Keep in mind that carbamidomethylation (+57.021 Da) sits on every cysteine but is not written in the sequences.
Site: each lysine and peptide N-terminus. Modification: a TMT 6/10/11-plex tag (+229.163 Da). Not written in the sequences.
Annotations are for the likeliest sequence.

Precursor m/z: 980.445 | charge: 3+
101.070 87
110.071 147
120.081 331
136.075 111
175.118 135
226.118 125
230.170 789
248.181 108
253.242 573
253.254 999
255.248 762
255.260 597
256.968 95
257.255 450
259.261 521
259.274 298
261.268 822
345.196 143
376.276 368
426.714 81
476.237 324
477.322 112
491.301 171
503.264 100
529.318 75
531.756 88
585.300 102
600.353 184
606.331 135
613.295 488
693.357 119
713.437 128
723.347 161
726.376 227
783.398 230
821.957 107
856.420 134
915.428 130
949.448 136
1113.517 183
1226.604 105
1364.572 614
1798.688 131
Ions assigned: imm(H) at 110.071, imm(F) at 120.081, imm(Y) at 136.075, cleaved tag at 230.170, y1 at 376.276, b2 at 476.237, y2 at 491.301, a3 at 585.300, y3 at 606.331, b3 at 613.295, y4 at 693.357, b4 at 726.376, b5 at 783.398, y5 at 856.420, y8 at 1113.517, y9 at 1226.604, b10 at 1364.572
Sequence: MDHLGCFCGGMFALGAEYSDDK
Posterior probability: 99%
Could also be: -
Modifications: only the fixed ones; Chemical formula: C121[13C]8H193N29[15N]2O39S4; Calculated monoisotopic mass: 2938.3164 Da; Bonds covered: 12 of 21; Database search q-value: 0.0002; Source protein: alpha-1,2-Mannosidase (MGAL_10B067282, A0A8B6CP29); Residues whose order the peaks leave open: M1-D2, C6-G10, M11-A13, G15-E17

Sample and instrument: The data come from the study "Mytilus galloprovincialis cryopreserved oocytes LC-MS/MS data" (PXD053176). Species: Mytilus galloprovincialis. Protein extraction, acetone precipitation, TCEP reduction, iodoacetamide alkylation, trypsin digestion, TMT10plex labelling, multiplexing and pre-fractionation into 8 fractions; LC-ESI-MS/MS on an LTQ Orbitrap Elite. Recorded for this sample: material: oocytes; multiplexed conditions: seawater control, DMSO 1.5 M, ethylene glycol 1.5 M, each cryoprotectant with flash freezing or monitored slow freezing; fraction: 5. Proteins were cut into peptides with trypsin. MS instrument: LTQ Orbitrap Elite.